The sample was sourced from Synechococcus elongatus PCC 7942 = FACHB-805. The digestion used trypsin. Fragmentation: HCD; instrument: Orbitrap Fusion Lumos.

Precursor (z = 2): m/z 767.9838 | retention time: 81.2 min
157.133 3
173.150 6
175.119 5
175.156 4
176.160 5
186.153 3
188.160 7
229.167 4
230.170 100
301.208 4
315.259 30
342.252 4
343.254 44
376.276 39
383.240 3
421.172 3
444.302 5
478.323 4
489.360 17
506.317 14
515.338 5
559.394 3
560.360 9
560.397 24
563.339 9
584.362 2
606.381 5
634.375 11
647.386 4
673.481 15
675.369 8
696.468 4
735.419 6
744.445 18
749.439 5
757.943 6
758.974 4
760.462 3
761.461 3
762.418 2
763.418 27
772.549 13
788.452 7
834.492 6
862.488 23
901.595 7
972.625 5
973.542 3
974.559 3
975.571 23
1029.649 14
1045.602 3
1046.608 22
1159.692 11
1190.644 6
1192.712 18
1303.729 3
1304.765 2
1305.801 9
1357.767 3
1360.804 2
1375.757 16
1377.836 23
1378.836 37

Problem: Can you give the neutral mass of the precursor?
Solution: 1533.953 Da, the result of (m/z minus 1.00728) times 2.

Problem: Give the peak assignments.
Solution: 376.276 y1 | 489.360 y2 | 560.397 y3 | 673.481 y4 | 772.549 y5 | 901.595 y6 | 972.625 y7 | 1029.649 y8 | 1192.712 y9 | 343.254 b1 | 506.317 b2 | 563.339 b3 | 634.375 b4 | 763.418 b5 | 862.488 b6 | 975.571 b7 | 1046.608 b8 | 1159.692 b9 | 315.259 a1 | 478.323 a2 | 606.381 a4 | 735.419 a5 | 834.492 a6 | 758.974 prec-H2O^2 | 421.172 internal-YGAE | 230.170 whole tag

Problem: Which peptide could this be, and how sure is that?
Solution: [+229.1629]-LYGAEVLAIK[+229.1629]
Assignment confidence: 0.99

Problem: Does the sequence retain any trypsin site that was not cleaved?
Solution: None.

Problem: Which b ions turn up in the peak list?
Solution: b1, b2, b3, b4, b5, b6, b7, b8 and b9.